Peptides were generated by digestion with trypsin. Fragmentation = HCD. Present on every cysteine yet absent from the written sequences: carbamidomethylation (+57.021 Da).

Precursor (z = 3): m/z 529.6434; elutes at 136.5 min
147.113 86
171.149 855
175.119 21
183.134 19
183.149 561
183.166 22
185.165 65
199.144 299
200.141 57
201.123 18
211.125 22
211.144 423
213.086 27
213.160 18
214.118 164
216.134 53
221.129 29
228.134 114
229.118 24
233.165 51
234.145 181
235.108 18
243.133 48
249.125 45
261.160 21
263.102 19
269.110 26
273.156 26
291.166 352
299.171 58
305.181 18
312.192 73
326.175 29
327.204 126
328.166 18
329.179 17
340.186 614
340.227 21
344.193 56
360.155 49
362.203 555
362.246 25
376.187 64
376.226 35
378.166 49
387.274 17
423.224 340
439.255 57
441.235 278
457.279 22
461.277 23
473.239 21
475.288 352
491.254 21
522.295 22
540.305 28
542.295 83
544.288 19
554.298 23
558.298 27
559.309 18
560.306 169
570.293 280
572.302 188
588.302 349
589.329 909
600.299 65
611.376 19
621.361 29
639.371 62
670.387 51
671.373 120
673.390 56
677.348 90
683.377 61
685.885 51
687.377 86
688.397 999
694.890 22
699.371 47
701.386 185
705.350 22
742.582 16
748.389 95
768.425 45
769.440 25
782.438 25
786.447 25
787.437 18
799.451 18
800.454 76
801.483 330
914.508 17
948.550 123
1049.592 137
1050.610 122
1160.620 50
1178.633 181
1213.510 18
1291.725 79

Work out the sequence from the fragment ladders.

Precursor at m/z 529.6434 and 3+, hence neutral mass 1585.908 Da.

The y series goes from the C-terminus, and its starting value is water plus a proton (19.018):
y1 147.113: +128.095 = K
y2 234.145: +87.032 = S
y3 291.166: +57.021 = G
y4 362.203: +71.037 = A
y5 475.288: +113.085 = L/I
y6 589.329: +114.041 = N
y7 688.397: +99.068 = V
y8 801.483: +113.086 = L/I
y9 948.550: +147.067 = F
y10 1049.592: +101.042 = T
y11 1178.633: +129.041 = E
y12 1291.725: +113.092 = L/I
Taking the last y ion from MH+ leaves 295.19 = a gap of unknown composition

From the N-terminus, the b series, with one proton (1.007) as its origin:
b2 199.144: +198.137 = maybe V + V
b ion 639.371: +440.227 = a gap of unknown composition

Across the two ladders, b 199.144 to the complement of y 1291.725: 97.05 = P

That gives [198.137]PLETFLVNLAGSK; these steps do not settle the rest. Each L may be isoleucine.

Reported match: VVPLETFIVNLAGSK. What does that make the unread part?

Gap 198.137 -> VV (198.137)
Its calculated mass is 1585.908 Da, and the precursor gives 1585.908.

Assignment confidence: confident
Marked peaks: 147.113 [y1]; 171.149 [a2]; 183.149 [int PL-CO]; 185.165 [int IV-CO]; 199.144 [b2]; 200.141 [int NL-CO]; 211.144 [int PL]; 213.160 [int IV]; 214.118 [int VN]; 216.134 [y2-H2O]; 221.129 [int TF-CO]; 228.134 [int NL]; 233.165 [int FI-CO]; 234.145 [y2]; 243.133 [int LE]; 249.125 [int TF]; 261.160 [int FI]; 273.156 [y3-H2O]; 291.166 [y3]; 299.171 [int NLA]; 327.204 [int IVN]; 329.179 [int LAGS]; 340.186 [int PLE]; 344.193 [y4-H2O]; 360.155 [int ETF-H2O]; 362.203 [y4]; 378.166 [int ETF]; 439.255 [int VPLE]; 441.235 [int PLET]; 457.279 [y5-H2O]; 461.277 [int TFIV]; 475.288 [y5]; 572.302 [y6-NH3]; 588.302 [int PLETF]; 589.329 [y6]; 611.376 [a6]; 621.361 [b6-H2O]; 639.371 [b6]; 670.387 [y7-H2O]; 671.373 [y7-NH3]; 685.885 [y13-H2O 2+]; 688.397 [y7]; 694.890 [y13 2+]; 701.386 [int PLETFI]; 768.425 [b7-H2O]; 801.483 [y8]; 948.550 [y9]; 1049.592 [y10]; 1160.620 [y11-H2O]; 1178.633 [y11]; 1291.725 [y12]